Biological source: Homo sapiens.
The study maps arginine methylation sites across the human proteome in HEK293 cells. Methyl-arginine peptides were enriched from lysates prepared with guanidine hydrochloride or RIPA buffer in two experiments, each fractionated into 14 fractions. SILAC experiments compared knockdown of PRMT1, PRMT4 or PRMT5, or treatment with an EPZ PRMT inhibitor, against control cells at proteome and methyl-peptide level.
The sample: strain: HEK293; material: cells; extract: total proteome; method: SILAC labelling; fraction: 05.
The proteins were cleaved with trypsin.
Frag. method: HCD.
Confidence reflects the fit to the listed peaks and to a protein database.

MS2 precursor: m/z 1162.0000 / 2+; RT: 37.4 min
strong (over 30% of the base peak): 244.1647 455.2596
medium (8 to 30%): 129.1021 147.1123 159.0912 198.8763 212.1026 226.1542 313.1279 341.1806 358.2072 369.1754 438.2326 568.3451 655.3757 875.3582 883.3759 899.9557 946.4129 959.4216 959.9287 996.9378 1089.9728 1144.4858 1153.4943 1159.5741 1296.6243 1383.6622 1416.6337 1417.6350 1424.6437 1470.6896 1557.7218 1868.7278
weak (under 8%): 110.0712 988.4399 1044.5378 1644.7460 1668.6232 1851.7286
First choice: GSWTSC[Carbamidomethyl]SSSSHDNFQSLPNPK 99%
Mods: carbamidomethylation on C6 | Formula: C97H143N29O36S | Precursor error: -5.0 ppm | Share of listed intensity explained: 76% | Organism: Homo sapiens | Precursor neutral mass: 2321.985 Da | Order not fixed by the main ion series: G1-S2, S5-C6, N13-Q15
What each peak is: y1 (147.1123), y2 (244.1647), y3 (358.2072), y4 (455.2596), y5 (568.3451), y6 (655.3757), y9 (1044.5378), y10 (1159.5741), y11 (1296.6243), y12 (1383.6622), y13 (1470.6896), y14 (1557.7218), y15 (1644.7460), y17++ (946.4129), y18++ (996.9378), y19++ (1089.9728), b15 (1668.6232), b17 (1868.7278), y1-H2O (129.1021), y2-H2O (226.1542), y3-NH3 (341.1806), y4-NH3 (438.2326), b3-H2O (313.1279), b17-NH3 (1851.7286), parent-NH3++ (1153.4943), internal PN (212.1026), Imm-H (110.0712), Imm-W (159.0912)